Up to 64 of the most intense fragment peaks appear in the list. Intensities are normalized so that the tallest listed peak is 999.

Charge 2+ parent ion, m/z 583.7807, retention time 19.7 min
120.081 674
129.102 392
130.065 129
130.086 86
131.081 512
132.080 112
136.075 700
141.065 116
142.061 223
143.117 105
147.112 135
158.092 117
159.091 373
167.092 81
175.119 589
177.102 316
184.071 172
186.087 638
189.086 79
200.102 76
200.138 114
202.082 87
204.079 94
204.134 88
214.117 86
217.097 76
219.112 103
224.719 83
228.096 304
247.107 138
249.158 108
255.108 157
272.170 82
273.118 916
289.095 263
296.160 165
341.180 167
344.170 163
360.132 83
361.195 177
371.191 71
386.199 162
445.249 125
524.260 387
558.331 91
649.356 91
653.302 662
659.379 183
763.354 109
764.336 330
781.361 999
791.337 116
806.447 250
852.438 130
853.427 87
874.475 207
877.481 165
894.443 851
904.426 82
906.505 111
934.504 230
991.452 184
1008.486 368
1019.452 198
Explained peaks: 781.361 [y5], 273.118 [b2], 894.443 [y6], 136.075 [Imm-Y], 653.302 [y4], 175.119 [y1], 131.081 [a1], 524.260 [y3], 159.091 [Imm-W], 1008.486 [y7], 764.336 [y5-NH3], 991.452 [y7-NH3], 361.195 [y2], 344.170 [y2-NH3], 386.199 [b3], 255.108 [b2-H2O], 158.092 [y1-NH3], 763.354 [y5-H2O], 371.191 [int(IQE)]
Peptide call: [+57.0215]-TNIQEYWR, probability 90%
Mods: carbamidomethylation on the N-terminus; Molecular formula: C52H75N15O16; Calculated mass: 1165.5516 Da; Precursor mass error: -4.1 ppm; Bond coverage: 7 of 7; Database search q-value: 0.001; Neutral mass: 1165.547 Da; Residues whose order the peaks leave open: none

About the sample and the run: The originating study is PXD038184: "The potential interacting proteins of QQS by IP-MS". This sample is of Arabidopsis thaliana origin. The enzyme used for digestion was trypsin. Instrument: LTQ; fragmentation: HCD.